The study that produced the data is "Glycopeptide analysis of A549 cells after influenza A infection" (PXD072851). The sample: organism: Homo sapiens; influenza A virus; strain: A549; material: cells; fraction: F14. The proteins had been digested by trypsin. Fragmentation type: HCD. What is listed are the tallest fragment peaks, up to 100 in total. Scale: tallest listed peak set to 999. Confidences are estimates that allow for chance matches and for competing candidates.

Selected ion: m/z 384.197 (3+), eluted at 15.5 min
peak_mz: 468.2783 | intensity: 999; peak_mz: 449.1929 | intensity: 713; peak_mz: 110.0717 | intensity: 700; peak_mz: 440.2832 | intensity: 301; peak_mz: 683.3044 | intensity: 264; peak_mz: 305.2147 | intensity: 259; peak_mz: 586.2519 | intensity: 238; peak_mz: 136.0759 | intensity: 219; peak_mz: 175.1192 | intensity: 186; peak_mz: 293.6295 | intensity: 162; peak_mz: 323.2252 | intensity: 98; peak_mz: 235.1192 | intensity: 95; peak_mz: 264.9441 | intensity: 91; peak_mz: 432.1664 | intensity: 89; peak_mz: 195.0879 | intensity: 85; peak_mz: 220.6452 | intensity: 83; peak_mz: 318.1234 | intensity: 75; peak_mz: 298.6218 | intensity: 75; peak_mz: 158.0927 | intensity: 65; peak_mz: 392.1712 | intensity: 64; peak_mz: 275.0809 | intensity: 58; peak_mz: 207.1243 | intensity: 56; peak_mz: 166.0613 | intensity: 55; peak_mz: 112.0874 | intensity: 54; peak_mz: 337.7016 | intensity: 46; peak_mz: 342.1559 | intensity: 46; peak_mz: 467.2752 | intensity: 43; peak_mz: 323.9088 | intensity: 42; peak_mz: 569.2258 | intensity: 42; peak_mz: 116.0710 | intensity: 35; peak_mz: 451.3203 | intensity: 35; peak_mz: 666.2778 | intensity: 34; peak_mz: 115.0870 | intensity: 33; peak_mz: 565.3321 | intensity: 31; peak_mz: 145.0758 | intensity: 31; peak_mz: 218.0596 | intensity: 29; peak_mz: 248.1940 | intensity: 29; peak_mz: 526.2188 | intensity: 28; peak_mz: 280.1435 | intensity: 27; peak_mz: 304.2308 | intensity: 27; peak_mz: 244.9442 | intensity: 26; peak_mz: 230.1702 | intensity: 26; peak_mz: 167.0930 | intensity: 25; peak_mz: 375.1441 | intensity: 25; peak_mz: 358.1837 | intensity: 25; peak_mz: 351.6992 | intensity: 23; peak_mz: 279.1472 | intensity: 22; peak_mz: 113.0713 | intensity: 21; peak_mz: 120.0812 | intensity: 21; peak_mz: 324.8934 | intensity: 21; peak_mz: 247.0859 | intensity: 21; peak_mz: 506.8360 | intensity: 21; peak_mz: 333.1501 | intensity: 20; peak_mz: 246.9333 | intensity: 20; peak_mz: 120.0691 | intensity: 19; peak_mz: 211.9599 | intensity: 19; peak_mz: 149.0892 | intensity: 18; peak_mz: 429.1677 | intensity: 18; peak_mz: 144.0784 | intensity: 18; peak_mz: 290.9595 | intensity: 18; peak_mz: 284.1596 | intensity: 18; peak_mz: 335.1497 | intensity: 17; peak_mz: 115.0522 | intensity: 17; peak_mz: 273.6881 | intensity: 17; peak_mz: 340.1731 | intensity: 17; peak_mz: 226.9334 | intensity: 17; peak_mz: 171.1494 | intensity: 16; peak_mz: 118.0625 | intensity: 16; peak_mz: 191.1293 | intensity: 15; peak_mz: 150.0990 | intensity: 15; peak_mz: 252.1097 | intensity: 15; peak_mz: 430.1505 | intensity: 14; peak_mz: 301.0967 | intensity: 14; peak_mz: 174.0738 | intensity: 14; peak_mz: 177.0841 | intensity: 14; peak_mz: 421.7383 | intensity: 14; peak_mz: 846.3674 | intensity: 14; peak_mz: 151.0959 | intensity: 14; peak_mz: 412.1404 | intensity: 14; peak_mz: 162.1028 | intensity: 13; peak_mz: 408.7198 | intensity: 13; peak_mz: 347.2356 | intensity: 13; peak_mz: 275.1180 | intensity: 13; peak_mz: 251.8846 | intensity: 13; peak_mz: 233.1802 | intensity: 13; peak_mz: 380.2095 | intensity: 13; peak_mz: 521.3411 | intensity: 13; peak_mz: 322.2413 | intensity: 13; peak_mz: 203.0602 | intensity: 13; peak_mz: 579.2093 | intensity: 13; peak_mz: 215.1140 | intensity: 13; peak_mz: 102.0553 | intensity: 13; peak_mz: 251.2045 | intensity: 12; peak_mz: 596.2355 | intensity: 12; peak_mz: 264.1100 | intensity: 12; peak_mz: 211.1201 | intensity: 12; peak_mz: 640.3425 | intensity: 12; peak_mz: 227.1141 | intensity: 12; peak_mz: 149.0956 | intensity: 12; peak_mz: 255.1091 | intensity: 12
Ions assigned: y1 +R 175.1192; y2 +C(+57.02) 335.1497; y3 +G 392.1712; y4 +G 449.1929; y5 +H 586.2519; y5(2+) 293.6295; y6 +P 683.3044; y6(2+) 342.1559; b1 +(+304.21)-Y 468.2783; b2 +P 565.3321; b3(2+) +H 351.6992; b4(2+) +G 380.2095; b5(2+) +G 408.7198; y1-NH3 158.0927; y2-NH3 318.1234; y3-NH3 375.1441; y4-NH3 432.1664; y5-NH3 569.2258; y6-NH3 666.2778; a1 440.2832; internal HG-CO 167.0930; internal HG 195.0879; internal PH-CO 207.1243; internal GC(+57.02) 218.0596; internal PH 235.1192; internal HGG 252.1097; internal GGC(+57.02) 275.0809; internal HGGC(+57.02) 412.1404; imm. H 110.0717; imm. R-NH3 112.0874; imm. Y 136.0759; cleaved tag 305.2147
Suggested sequence: (+304.21)-YPHGGC(+57.02)R
Est. probability: 0.99
Modified residues: a TMTpro tag on the N-terminus and carbamidomethylation on C6
Formula: C43[13C]7H76N14[15N]2O13S
Calculated monoisotopic mass: 1149.5674 Da
Matched intensity: 76%
Bonds covered: 6 of 6
Protein: Multiple epidermal growth factor-like domains protein 8 (MEGF8, Q7Z7M0)
Taxon: Homo sapiens
Precursor neutral mass: 1149.569 Da